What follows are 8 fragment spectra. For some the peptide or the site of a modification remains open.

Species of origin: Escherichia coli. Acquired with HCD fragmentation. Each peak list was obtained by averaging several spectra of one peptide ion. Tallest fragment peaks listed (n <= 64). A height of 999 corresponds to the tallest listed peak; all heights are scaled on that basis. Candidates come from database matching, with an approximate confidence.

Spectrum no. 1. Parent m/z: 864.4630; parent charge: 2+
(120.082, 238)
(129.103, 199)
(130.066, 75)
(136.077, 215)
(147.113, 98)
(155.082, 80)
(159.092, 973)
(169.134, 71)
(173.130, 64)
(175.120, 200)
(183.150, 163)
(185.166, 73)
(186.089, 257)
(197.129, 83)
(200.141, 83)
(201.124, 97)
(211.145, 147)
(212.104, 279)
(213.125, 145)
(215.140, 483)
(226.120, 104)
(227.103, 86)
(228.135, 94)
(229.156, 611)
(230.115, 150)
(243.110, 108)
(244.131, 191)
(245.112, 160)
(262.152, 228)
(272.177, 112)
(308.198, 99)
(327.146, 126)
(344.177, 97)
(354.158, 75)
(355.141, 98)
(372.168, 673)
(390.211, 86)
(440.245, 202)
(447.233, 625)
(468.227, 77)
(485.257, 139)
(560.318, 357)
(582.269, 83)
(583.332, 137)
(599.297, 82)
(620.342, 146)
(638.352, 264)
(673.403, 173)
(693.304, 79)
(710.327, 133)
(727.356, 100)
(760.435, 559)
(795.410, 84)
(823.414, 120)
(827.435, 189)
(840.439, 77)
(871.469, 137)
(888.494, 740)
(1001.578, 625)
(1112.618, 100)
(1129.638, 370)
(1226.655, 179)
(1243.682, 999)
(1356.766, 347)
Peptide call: ANWLNQLQSLLGQSR
Estimated probability: 99%
Lower-ranked matches: none
Matched peaks:
(120.082, 238) = none
(129.103, 199) = none
(130.066, 75) = none
(136.077, 215) = none
(147.113, 98) = none
(155.082, 80) = none
(159.092, 973) = immonium W
(169.134, 71) = none
(173.130, 64) = internal SL-CO
(175.120, 200) = y1
(183.150, 163) = none
(185.166, 73) = none
(186.089, 257) = b2
(197.129, 83) = none
(200.141, 83) = internal LN-CO
(201.124, 97) = internal SL
(211.145, 147) = none
(212.104, 279) = none
(213.125, 145) = none
(215.140, 483) = none
(226.120, 104) = none
(227.103, 86) = none
(228.135, 94) = internal LN
(229.156, 611) = none
(230.115, 150) = none
(243.110, 108) = internal NQ
(244.131, 191) = none
(245.112, 160) = none
(262.152, 228) = y2
(272.177, 112) = none
(308.198, 99) = none
(327.146, 126) = none
(344.177, 97) = a3
(354.158, 75) = b3-H2O
(355.141, 98) = b3-NH3
(372.168, 673) = b3
(390.211, 86) = y3
(440.245, 202) = none
(447.233, 625) = y4
(468.227, 77) = b4-NH3
(485.257, 139) = b4
(560.318, 357) = y5
(582.269, 83) = b5-NH3
(583.332, 137) = none
(599.297, 82) = b5
(620.342, 146) = none
(638.352, 264) = none
(673.403, 173) = y6
(693.304, 79) = none
(710.327, 133) = b6-NH3
(727.356, 100) = b6
(760.435, 559) = y7
(795.410, 84) = none
(823.414, 120) = b7-NH3
(827.435, 189) = none
(840.439, 77) = b7
(871.469, 137) = y8-NH3
(888.494, 740) = y8
(1001.578, 625) = y9
(1112.618, 100) = y10-NH3
(1129.638, 370) = y10
(1226.655, 179) = y11-NH3
(1243.682, 999) = y11
(1356.766, 347) = y12

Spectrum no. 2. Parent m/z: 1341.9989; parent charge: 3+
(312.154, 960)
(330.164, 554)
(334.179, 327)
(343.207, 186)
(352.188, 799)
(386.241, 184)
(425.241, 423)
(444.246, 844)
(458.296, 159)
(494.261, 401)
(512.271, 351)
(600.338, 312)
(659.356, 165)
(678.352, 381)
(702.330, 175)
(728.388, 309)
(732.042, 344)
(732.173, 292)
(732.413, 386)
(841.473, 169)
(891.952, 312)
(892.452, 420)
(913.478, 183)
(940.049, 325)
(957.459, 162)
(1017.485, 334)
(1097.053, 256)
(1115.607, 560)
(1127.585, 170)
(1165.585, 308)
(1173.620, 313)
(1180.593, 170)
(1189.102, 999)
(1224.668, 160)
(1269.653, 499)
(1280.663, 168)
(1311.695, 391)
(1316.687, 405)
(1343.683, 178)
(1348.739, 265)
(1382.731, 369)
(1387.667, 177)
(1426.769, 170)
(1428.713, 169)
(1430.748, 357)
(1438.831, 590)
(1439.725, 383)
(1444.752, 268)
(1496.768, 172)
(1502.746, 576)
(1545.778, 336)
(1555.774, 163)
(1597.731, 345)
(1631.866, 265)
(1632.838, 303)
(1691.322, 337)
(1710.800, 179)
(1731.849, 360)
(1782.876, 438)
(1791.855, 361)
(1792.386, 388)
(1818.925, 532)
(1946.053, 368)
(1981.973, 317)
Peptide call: DLTISLN(+0.98)GTVDASDYPHDLTAAIEQINWQLQGADLPK
Estimated probability: 60%
Lower-ranked matches: none
Matched peaks:
(312.154, 960) = b3-H2O
(330.164, 554) = b3
(334.179, 327) = none
(343.207, 186) = none
(352.188, 799) = none
(386.241, 184) = none
(425.241, 423) = b4-H2O
(444.246, 844) = none
(458.296, 159) = none
(494.261, 401) = none
(512.271, 351) = b5-H2O
(600.338, 312) = y6
(659.356, 165) = none
(678.352, 381) = none
(702.330, 175) = none
(728.388, 309) = y7
(732.042, 344) = none
(732.173, 292) = none
(732.413, 386) = none
(841.473, 169) = y8
(891.952, 312) = none
(892.452, 420) = none
(913.478, 183) = none
(940.049, 325) = none
(957.459, 162) = none
(1017.485, 334) = none
(1097.053, 256) = none
(1115.607, 560) = none
(1127.585, 170) = none
(1165.585, 308) = none
(1173.620, 313) = none
(1180.593, 170) = none
(1189.102, 999) = none
(1224.668, 160) = none
(1269.653, 499) = y11
(1280.663, 168) = none
(1311.695, 391) = none
(1316.687, 405) = none
(1343.683, 178) = none
(1348.739, 265) = none
(1382.731, 369) = y12
(1387.667, 177) = none
(1426.769, 170) = none
(1428.713, 169) = none
(1430.748, 357) = none
(1438.831, 590) = none
(1439.725, 383) = none
(1444.752, 268) = none
(1496.768, 172) = none
(1502.746, 576) = none
(1545.778, 336) = y28-H2O²⁺
(1555.774, 163) = none
(1597.731, 345) = none
(1631.866, 265) = none
(1632.838, 303) = none
(1691.322, 337) = y31²⁺
(1710.800, 179) = none
(1731.849, 360) = none
(1782.876, 438) = none
(1791.855, 361) = none
(1792.386, 388) = none
(1818.925, 532) = none
(1946.053, 368) = none
(1981.973, 317) = none

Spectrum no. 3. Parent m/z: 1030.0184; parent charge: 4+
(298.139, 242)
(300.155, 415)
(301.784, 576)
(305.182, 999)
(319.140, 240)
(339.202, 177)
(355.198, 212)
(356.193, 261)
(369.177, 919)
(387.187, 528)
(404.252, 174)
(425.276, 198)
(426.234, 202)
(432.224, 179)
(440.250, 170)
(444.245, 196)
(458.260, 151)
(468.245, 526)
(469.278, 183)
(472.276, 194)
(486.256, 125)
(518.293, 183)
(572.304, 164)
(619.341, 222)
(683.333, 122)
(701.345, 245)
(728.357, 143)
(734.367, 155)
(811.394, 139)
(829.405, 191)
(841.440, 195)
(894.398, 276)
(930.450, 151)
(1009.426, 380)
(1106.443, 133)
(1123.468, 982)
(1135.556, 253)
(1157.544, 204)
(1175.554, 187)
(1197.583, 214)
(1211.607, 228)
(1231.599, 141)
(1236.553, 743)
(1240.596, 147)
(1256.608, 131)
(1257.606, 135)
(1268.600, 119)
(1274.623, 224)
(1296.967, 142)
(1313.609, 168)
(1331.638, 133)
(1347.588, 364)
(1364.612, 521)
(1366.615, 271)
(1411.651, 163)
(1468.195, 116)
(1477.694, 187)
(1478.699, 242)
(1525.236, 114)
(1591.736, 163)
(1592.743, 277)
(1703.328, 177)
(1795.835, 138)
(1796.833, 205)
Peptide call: AVESVGGQLLITADHGNAEQMRDPATGQAHTAHTNLPVPL
Estimated probability: 60%
Lower-ranked matches: none
Matched peaks:
(298.139, 242) = none
(300.155, 415) = b3
(301.784, 576) = none
(305.182, 999) = none
(319.140, 240) = none
(339.202, 177) = none
(355.198, 212) = none
(356.193, 261) = internal GGQL
(369.177, 919) = b4-H2O
(387.187, 528) = b4
(404.252, 174) = none
(425.276, 198) = y4
(426.234, 202) = internal TNLP
(432.224, 179) = none
(440.250, 170) = none
(444.245, 196) = none
(458.260, 151) = a5
(468.245, 526) = b5-H2O
(469.278, 183) = none
(472.276, 194) = y9-H2O²⁺
(486.256, 125) = b5
(518.293, 183) = none
(572.304, 164) = none
(619.341, 222) = none
(683.333, 122) = none
(701.345, 245) = none
(728.357, 143) = b8
(734.367, 155) = none
(811.394, 139) = none
(829.405, 191) = none
(841.440, 195) = b9
(894.398, 276) = none
(930.450, 151) = none
(1009.426, 380) = none
(1106.443, 133) = none
(1123.468, 982) = none
(1135.556, 253) = none
(1157.544, 204) = none
(1175.554, 187) = none
(1197.583, 214) = none
(1211.607, 228) = none
(1231.599, 141) = b36³⁺
(1236.553, 743) = none
(1240.596, 147) = none
(1256.608, 131) = none
(1257.606, 135) = none
(1268.600, 119) = none
(1274.623, 224) = none
(1296.967, 142) = b38³⁺
(1313.609, 168) = none
(1331.638, 133) = b26²⁺
(1347.588, 364) = none
(1364.612, 521) = none
(1366.615, 271) = none
(1411.651, 163) = none
(1468.195, 116) = none
(1477.694, 187) = none
(1478.699, 242) = none
(1525.236, 114) = none
(1591.736, 163) = none
(1592.743, 277) = none
(1703.328, 177) = none
(1795.835, 138) = none
(1796.833, 205) = none

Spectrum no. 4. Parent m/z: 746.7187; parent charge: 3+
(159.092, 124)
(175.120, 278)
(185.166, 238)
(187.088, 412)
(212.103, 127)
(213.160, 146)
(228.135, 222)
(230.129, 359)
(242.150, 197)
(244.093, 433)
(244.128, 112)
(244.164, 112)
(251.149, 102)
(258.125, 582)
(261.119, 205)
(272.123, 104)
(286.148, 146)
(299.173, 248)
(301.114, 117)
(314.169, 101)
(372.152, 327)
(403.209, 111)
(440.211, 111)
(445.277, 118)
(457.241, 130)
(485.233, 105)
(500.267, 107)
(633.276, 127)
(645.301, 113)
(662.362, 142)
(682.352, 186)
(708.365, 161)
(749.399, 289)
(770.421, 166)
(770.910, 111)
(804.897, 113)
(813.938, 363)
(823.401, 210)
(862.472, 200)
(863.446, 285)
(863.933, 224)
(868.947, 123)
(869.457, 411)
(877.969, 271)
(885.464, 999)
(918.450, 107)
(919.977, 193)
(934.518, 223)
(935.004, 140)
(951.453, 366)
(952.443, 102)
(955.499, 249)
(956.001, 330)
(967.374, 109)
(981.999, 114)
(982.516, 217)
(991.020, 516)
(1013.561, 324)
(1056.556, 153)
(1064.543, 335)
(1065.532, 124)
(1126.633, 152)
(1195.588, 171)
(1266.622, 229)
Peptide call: AWAALSEFTGRDHTHLALNK
Estimated probability: 90%
Lower-ranked matches: none
Matched peaks:
(159.092, 124) = immonium W
(175.120, 278) = none
(185.166, 238) = none
(187.088, 412) = none
(212.103, 127) = none
(213.160, 146) = none
(228.135, 222) = none
(230.129, 359) = a2
(242.150, 197) = none
(244.093, 433) = none
(244.128, 112) = y2-NH3
(244.164, 112) = none
(251.149, 102) = none
(258.125, 582) = b2
(261.119, 205) = none
(272.123, 104) = none
(286.148, 146) = none
(299.173, 248) = internal ALN
(301.114, 117) = none
(314.169, 101) = none
(372.152, 327) = none
(403.209, 111) = none
(440.211, 111) = none
(445.277, 118) = y4
(457.241, 130) = none
(485.233, 105) = none
(500.267, 107) = none
(633.276, 127) = none
(645.301, 113) = none
(662.362, 142) = none
(682.352, 186) = none
(708.365, 161) = none
(749.399, 289) = none
(770.421, 166) = none
(770.910, 111) = none
(804.897, 113) = none
(813.938, 363) = none
(823.401, 210) = none
(862.472, 200) = none
(863.446, 285) = y15²⁺
(863.933, 224) = y15²⁺ 13C
(868.947, 123) = none
(869.457, 411) = none
(877.969, 271) = none
(885.464, 999) = none
(918.450, 107) = none
(919.977, 193) = y16²⁺
(934.518, 223) = none
(935.004, 140) = none
(951.453, 366) = none
(952.443, 102) = none
(955.499, 249) = y17²⁺
(956.001, 330) = y17²⁺ 13C
(967.374, 109) = none
(981.999, 114) = y18-H2O²⁺
(982.516, 217) = y18-NH3²⁺
(991.020, 516) = y18²⁺
(1013.561, 324) = none
(1056.556, 153) = none
(1064.543, 335) = none
(1065.532, 124) = none
(1126.633, 152) = none
(1195.588, 171) = none
(1266.622, 229) = none

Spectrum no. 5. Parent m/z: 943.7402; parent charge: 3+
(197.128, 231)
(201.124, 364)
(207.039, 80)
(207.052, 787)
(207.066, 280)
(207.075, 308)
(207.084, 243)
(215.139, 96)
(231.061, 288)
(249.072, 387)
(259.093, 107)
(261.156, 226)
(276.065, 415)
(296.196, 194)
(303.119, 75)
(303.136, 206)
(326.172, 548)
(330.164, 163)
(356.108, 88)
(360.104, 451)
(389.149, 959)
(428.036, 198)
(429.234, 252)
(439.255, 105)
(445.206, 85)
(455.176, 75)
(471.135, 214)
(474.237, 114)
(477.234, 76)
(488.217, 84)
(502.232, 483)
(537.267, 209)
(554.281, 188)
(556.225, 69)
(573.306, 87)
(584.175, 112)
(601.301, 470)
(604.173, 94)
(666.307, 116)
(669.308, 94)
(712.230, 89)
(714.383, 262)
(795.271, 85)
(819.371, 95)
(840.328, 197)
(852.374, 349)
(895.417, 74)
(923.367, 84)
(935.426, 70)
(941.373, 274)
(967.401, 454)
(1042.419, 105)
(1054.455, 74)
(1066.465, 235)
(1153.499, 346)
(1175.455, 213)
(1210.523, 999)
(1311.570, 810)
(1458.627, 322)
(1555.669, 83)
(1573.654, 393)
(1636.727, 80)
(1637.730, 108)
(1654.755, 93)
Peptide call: C(+57.02)DLLVIKPDQY(+79.97)QTPVELDDEEDD
Estimated probability: 80%
Lower-ranked matches: C(+57.02)DLLVIKPDQYQT(+79.97)PVELDDEEDD (confidence 10%)
Matched peaks (first sequence):
(197.128, 231) = none
(201.124, 364) = none
(207.039, 80) = none
(207.052, 787) = none
(207.066, 280) = none
(207.075, 308) = none
(207.084, 243) = none
(215.139, 96) = none
(231.061, 288) = y2-H2O
(249.072, 387) = y2
(259.093, 107) = none
(261.156, 226) = none
(276.065, 415) = b2
(296.196, 194) = none
(303.119, 75) = none
(303.136, 206) = none
(326.172, 548) = internal PVE
(330.164, 163) = none
(356.108, 88) = none
(360.104, 451) = y3-H2O
(389.149, 959) = b3
(428.036, 198) = none
(429.234, 252) = none
(439.255, 105) = internal PVEL
(445.206, 85) = none
(455.176, 75) = none
(471.135, 214) = none
(474.237, 114) = a4
(477.234, 76) = none
(488.217, 84) = none
(502.232, 483) = b4
(537.267, 209) = none
(554.281, 188) = internal PVELD
(556.225, 69) = none
(573.306, 87) = a5
(584.175, 112) = internal PDQY(+79.97)
(601.301, 470) = b5
(604.173, 94) = y5-H2O
(666.307, 116) = none
(669.308, 94) = internal PVELDD
(712.230, 89) = internal PDQY(+79.97)Q
(714.383, 262) = b6
(795.271, 85) = none
(819.371, 95) = b13-NH3²⁺
(840.328, 197) = none
(852.374, 349) = none
(895.417, 74) = none
(923.367, 84) = none
(935.426, 70) = none
(941.373, 274) = none
(967.401, 454) = none
(1042.419, 105) = none
(1054.455, 74) = none
(1066.465, 235) = none
(1153.499, 346) = none
(1175.455, 213) = y10
(1210.523, 999) = none
(1311.570, 810) = none
(1458.627, 322) = none
(1555.669, 83) = none
(1573.654, 393) = none
(1636.727, 80) = none
(1637.730, 108) = b13-NH3
(1654.755, 93) = b13

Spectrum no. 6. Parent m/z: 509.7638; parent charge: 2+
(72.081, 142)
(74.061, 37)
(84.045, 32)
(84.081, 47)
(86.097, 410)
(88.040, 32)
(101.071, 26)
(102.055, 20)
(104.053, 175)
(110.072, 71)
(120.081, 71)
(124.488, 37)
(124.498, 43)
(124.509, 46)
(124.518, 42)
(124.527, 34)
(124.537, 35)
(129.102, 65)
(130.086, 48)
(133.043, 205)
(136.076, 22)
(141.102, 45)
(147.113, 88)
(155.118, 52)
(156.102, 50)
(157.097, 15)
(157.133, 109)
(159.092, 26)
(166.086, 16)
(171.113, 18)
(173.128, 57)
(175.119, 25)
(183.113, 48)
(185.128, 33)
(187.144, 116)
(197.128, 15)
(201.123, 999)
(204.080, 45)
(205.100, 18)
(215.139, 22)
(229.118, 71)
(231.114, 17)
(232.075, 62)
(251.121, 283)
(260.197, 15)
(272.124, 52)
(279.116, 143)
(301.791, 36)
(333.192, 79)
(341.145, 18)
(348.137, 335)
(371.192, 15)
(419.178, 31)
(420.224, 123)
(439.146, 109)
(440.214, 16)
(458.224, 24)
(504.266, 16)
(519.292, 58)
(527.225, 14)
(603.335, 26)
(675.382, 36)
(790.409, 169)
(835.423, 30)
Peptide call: DIN(+0.98)GVVSWK
Estimated probability: 99%
Lower-ranked matches: none
Matched peaks:
(72.081, 142) = immonium V
(74.061, 37) = none
(84.045, 32) = none
(84.081, 47) = immonium K-NH3
(86.097, 410) = immonium L/I
(88.040, 32) = a1
(101.071, 26) = none
(102.055, 20) = none
(104.053, 175) = none
(110.072, 71) = none
(120.081, 71) = none
(124.488, 37) = none
(124.498, 43) = none
(124.509, 46) = none
(124.518, 42) = none
(124.527, 34) = none
(124.537, 35) = none
(129.102, 65) = y1-H2O
(130.086, 48) = y1-NH3
(133.043, 205) = none
(136.076, 22) = none
(141.102, 45) = none
(147.113, 88) = y1
(155.118, 52) = none
(156.102, 50) = none
(157.097, 15) = internal GV
(157.133, 109) = none
(159.092, 26) = immonium W
(166.086, 16) = none
(171.113, 18) = none
(173.128, 57) = none
(175.119, 25) = none
(183.113, 48) = none
(185.128, 33) = none
(187.144, 116) = none
(197.128, 15) = none
(201.123, 999) = a2
(204.080, 45) = none
(205.100, 18) = none
(215.139, 22) = none
(229.118, 71) = b2
(231.114, 17) = none
(232.075, 62) = none
(251.121, 283) = none
(260.197, 15) = none
(272.124, 52) = internal N(+0.98)GV
(279.116, 143) = none
(301.791, 36) = none
(333.192, 79) = y2
(341.145, 18) = none
(348.137, 335) = none
(371.192, 15) = internal N(+0.98)GVV
(419.178, 31) = none
(420.224, 123) = y3
(439.146, 109) = none
(440.214, 16) = none
(458.224, 24) = none
(504.266, 16) = none
(519.292, 58) = y4
(527.225, 14) = none
(603.335, 26) = none
(675.382, 36) = y6
(790.409, 169) = y7
(835.423, 30) = none

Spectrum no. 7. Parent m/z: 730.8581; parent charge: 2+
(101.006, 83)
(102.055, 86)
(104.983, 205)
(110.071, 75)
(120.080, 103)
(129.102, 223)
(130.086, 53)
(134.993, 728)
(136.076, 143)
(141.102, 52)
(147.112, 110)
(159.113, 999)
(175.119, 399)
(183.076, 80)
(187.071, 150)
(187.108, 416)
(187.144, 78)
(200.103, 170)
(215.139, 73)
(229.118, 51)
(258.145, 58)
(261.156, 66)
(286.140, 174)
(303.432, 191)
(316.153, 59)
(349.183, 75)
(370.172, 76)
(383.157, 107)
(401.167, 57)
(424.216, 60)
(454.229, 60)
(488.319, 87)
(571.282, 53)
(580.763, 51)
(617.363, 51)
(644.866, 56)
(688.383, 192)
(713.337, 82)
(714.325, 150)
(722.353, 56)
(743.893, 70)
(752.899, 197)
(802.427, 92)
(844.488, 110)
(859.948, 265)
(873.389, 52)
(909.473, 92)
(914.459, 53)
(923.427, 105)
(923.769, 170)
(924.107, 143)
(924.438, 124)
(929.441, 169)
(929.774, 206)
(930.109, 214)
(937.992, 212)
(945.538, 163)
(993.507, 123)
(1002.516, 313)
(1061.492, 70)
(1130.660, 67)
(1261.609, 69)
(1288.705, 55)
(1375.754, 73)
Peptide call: AQSIM(+15.99)TELFYNK
Estimated probability: 90%
Lower-ranked matches: none
Matched peaks:
(101.006, 83) = none
(102.055, 86) = immonium E
(104.983, 205) = none
(110.071, 75) = none
(120.080, 103) = immonium F
(129.102, 223) = y1-H2O
(130.086, 53) = y1-NH3
(134.993, 728) = none
(136.076, 143) = immonium Y
(141.102, 52) = none
(147.112, 110) = y1
(159.113, 999) = none
(175.119, 399) = none
(183.076, 80) = b2-NH3
(187.071, 150) = none
(187.108, 416) = none
(187.144, 78) = none
(200.103, 170) = b2
(215.139, 73) = none
(229.118, 51) = none
(258.145, 58) = none
(261.156, 66) = y2
(286.140, 174) = none
(303.432, 191) = none
(316.153, 59) = none
(349.183, 75) = none
(370.172, 76) = none
(383.157, 107) = none
(401.167, 57) = none
(424.216, 60) = y3
(454.229, 60) = none
(488.319, 87) = none
(571.282, 53) = y4
(580.763, 51) = none
(617.363, 51) = none
(644.866, 56) = none
(688.383, 192) = none
(713.337, 82) = b7-CH4SO
(714.325, 150) = none
(722.353, 56) = p-NH3²⁺
(743.893, 70) = none
(752.899, 197) = none
(802.427, 92) = none
(844.488, 110) = none
(859.948, 265) = none
(873.389, 52) = b8-NH3
(909.473, 92) = none
(914.459, 53) = y7
(923.427, 105) = none
(923.769, 170) = none
(924.107, 143) = none
(924.438, 124) = none
(929.441, 169) = none
(929.774, 206) = none
(930.109, 214) = none
(937.992, 212) = none
(945.538, 163) = none
(993.507, 123) = none
(1002.516, 313) = none
(1061.492, 70) = y8
(1130.660, 67) = none
(1261.609, 69) = y10
(1288.705, 55) = none
(1375.754, 73) = none

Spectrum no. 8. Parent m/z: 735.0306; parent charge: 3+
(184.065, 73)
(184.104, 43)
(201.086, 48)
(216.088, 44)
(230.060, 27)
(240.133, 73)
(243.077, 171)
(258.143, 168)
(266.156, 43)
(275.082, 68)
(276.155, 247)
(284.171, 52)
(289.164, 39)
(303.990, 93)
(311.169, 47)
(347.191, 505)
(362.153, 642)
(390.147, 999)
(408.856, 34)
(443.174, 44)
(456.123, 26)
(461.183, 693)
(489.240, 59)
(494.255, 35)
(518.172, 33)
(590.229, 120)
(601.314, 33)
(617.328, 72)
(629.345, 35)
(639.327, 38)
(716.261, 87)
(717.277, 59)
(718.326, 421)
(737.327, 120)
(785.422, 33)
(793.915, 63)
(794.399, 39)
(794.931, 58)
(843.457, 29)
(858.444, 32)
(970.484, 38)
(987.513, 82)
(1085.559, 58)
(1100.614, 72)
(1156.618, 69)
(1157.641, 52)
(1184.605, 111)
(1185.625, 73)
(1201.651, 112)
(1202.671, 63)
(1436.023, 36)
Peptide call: C(+57.02)NNEVGNTLTLEQLKAENR
Estimated probability: 90%
Lower-ranked matches: none
Matched peaks:
(184.065, 73) = none
(184.104, 43) = none
(201.086, 48) = y3-NH3²⁺
(216.088, 44) = none
(230.060, 27) = none
(240.133, 73) = none
(243.077, 171) = none
(258.143, 168) = none
(266.156, 43) = none
(275.082, 68) = b2
(276.155, 247) = none
(284.171, 52) = none
(289.164, 39) = y2
(303.990, 93) = none
(311.169, 47) = none
(347.191, 505) = none
(362.153, 642) = none
(390.147, 999) = none
(408.856, 34) = none
(443.174, 44) = none
(456.123, 26) = none
(461.183, 693) = none
(489.240, 59) = y4
(494.255, 35) = y8²⁺
(518.172, 33) = b4
(590.229, 120) = none
(601.314, 33) = y10²⁺
(617.328, 72) = y5
(629.345, 35) = none
(639.327, 38) = none
(716.261, 87) = none
(717.277, 59) = none
(718.326, 421) = none
(737.327, 120) = none
(785.422, 33) = y14-NH3²⁺
(793.915, 63) = y14²⁺
(794.399, 39) = none
(794.931, 58) = none
(843.457, 29) = y15²⁺
(858.444, 32) = none
(970.484, 38) = y8-NH3
(987.513, 82) = y8
(1085.559, 58) = none
(1100.614, 72) = y9
(1156.618, 69) = none
(1157.641, 52) = none
(1184.605, 111) = y10-NH3
(1185.625, 73) = y10-NH3 13C
(1201.651, 112) = y10
(1202.671, 63) = y10 13C
(1436.023, 36) = none